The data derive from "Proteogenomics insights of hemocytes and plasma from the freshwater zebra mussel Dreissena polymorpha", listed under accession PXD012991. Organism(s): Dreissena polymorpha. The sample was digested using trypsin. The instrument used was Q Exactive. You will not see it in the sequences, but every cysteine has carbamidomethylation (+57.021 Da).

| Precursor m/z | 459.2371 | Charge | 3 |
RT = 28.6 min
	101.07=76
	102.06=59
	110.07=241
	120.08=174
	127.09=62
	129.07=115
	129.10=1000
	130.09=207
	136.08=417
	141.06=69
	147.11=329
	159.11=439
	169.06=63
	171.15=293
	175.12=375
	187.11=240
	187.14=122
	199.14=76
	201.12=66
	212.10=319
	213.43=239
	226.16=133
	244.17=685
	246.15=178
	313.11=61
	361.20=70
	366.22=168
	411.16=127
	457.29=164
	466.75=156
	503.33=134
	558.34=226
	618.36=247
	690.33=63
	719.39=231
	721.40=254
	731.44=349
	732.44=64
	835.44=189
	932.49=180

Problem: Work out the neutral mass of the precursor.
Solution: 1374.689 Da, found by subtracting 1.00728 from the m/z and multiplying the difference by 3.

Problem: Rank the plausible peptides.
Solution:
- NDTIPNYTGRPK (0.99)

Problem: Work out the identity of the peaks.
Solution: 147.11 is y1 | 244.17 is y2 | 457.29 is y4 | 558.34 is y5 | 721.40 is y6 | 361.20 is y6^2 | 835.44 is y7 | 932.49 is y8 | 466.75 is y8^2 | 129.10 is y1-H2O | 130.09 is y1-NH3 | 226.16 is y2-H2O | 313.11 is b3-H2O | 136.08 is Y immonium

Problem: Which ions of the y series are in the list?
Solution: y1, y2, y4, y5, y6, y7 and y8.

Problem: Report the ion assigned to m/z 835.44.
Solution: The m/z 835.44 peak is y7, meaning the last 7 residues (NYTGRPK), charge 1+.

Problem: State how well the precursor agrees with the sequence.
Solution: With a calculated m/z of 459.2370, the error comes to +0.2 ppm.

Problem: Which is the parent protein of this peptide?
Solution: Uncharacterized protein (DPMN_134400, A0A9D4FXA6), residues 267 to 278 (not unique: other genes encoding it, 1).